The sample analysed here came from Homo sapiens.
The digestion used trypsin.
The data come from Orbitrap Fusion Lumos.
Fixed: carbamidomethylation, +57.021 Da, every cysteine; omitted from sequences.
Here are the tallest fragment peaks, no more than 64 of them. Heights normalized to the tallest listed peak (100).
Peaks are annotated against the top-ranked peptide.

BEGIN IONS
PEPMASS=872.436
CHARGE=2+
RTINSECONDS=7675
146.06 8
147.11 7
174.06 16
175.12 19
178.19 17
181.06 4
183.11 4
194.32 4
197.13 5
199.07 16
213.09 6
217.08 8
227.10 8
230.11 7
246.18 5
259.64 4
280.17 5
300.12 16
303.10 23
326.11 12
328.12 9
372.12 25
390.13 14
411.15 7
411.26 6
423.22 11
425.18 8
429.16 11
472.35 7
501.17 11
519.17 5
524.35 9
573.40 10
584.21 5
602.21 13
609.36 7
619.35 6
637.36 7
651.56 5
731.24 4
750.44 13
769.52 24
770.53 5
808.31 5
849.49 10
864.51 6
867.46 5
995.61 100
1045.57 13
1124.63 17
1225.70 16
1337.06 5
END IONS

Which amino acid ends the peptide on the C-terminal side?
The residue is lysine (K).

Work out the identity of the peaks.
ion	m/z
y1	147.11
y2	246.18
y4	472.35
y5	573.40
y7	769.52
y9	995.61
y11	1225.70
b1	174.06
b2	303.10
b3	390.13
b4	519.17
b3-H2O	372.12
b4-H2O	501.17
b5-H2O	602.21
b6-H2O	731.24
a1	146.06
int PV	197.13
int ES-H2O	199.07
int ES	217.08
int EP	227.10
int PVTL	411.26
int PEPV	423.22
int PVTLL	524.35
int PEPVTL	637.36

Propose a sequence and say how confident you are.
(+42.01)-MESETEPEPVTLLVK 99%

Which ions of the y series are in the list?
y1, y2, y4, y5, y7, y9 and y11.

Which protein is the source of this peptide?
Homocysteine-responsive endoplasmic reticulum-resident ubiquitin-like domain member 1 protein (HERPUD1, Q15011), residues 1 to 15.

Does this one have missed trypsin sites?
No.

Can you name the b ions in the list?
b1, b2, b3 and b4.